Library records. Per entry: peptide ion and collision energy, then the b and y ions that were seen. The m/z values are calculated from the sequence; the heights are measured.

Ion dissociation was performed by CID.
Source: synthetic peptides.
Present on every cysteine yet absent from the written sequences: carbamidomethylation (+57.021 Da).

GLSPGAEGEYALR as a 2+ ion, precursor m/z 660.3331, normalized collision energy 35
258.145 2 b3
359.240 1 y3
483.256 1 b6
522.303 2 y4
531.764 100 y10^2
575.280 37 y11^2
612.299 3 b7
631.822 9 y12^2
651.346 19 y5
708.367 5 y6
837.410 4 y7
908.447 1 y8
965.469 2 y9
1062.521 9 y10

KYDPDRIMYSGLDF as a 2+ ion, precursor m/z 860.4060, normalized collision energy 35
281.113 2 y2
292.166 2 b2
394.197 1 y3
407.193 37 b3
444.732 2 b7^2
451.219 2 y4
504.245 1 b4
510.253 2 b8^2
538.251 7 y5
591.784 4 b9^2
608.787 3 y10^2
619.272 13 b5
635.300 5 b10^2
657.313 22 y11^2
663.811 6 b11^2
701.314 13 y6
720.353 27 b12^2
775.373 5 b6
777.867 71 b13^2
796.359 9 y13^2
832.355 100 y7
888.457 6 b7
945.439 2 y8
1019.498 18 b8
1101.540 19 y9
1182.561 16 b9
1216.567 1 y10
1269.593 6 b10
1313.620 85 y11
1326.615 3 b11
1428.646 11 y12
1439.699 2 b12
1591.710 7 y13

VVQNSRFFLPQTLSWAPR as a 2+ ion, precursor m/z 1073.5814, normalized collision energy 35
327.203 2 b3
343.209 3 y3
528.278 2 b5
529.288 6 y4
616.320 7 y5
658.362 1 y11^2
684.379 16 b6
709.383 3 b12^2
729.404 8 y6
731.896 4 y12^2
765.925 3 b13^2
809.441 3 b14^2
809.946 5 y13^2
830.452 10 y7
831.447 14 b7
853.462 5 y14^2
902.481 8 b15^2
910.484 5 y15^2
937.999 2 b16^2
958.510 7 y8
974.513 4 y16^2
978.516 14 b8
986.526 2 b17^2
1024.047 4 y17^2
1055.563 100 y9
1091.600 30 b9
1168.647 18 y10
1315.716 15 y11
1316.711 27 b11
1417.759 3 b12
1462.784 22 y12
1530.843 7 b13
1617.875 6 b14
1618.885 5 y13
1803.954 7 b15
1874.991 10 b16
1972.044 3 b17

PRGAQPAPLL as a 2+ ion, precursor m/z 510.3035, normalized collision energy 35
245.186 3 y2
254.161 3 b2
304.169 2 b6^2
339.688 9 b7^2
342.239 68 y3
382.220 3 b4
388.214 28 b8^2
413.276 2 y4
444.756 65 b9^2
607.331 2 b6
678.368 100 b7
888.505 3 b9